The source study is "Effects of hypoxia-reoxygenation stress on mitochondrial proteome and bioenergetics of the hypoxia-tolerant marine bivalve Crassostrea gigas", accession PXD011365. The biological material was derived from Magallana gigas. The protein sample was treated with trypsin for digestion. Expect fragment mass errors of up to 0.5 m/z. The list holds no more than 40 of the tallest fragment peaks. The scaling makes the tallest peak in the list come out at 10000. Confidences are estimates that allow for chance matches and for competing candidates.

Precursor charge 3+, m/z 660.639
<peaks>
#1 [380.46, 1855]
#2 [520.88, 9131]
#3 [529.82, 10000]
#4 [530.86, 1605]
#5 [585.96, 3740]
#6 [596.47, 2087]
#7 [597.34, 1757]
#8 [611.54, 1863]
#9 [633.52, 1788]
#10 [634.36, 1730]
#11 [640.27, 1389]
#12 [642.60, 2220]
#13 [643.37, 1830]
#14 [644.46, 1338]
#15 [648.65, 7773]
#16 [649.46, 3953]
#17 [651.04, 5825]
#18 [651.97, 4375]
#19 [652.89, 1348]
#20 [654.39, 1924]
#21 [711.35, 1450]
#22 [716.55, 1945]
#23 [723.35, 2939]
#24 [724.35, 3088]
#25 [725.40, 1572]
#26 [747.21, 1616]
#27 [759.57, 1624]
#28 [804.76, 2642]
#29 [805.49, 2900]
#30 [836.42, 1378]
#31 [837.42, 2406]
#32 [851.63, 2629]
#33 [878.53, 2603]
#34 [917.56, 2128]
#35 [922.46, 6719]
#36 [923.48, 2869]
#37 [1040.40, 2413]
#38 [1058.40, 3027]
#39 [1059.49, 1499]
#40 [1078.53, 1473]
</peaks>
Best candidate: KQYEIPYPTM[Oxidation]YSSDNK [fairly confident, 90%]
Mods: oxidation on M10; Formula: C88H130N20O30S; Backbone bonds with an ion: 3 of 15; From protein: Glutathione S-transferase 3, mitochondrial (A0A8W8KKF6); Taxon: Magallana gigas
Identified fragments: 529.82: y9 2+ | 922.46: b7 | 1058.40: y9 | 923.48: b7 isotope | 917.56: b15 2+ or y15-H2O 2+ | 716.55: y12 2+ | 611.54: y10 2+ | 380.46: b6 2+ | 759.57: b12 2+ or b6 | 1059.49: y9 isotope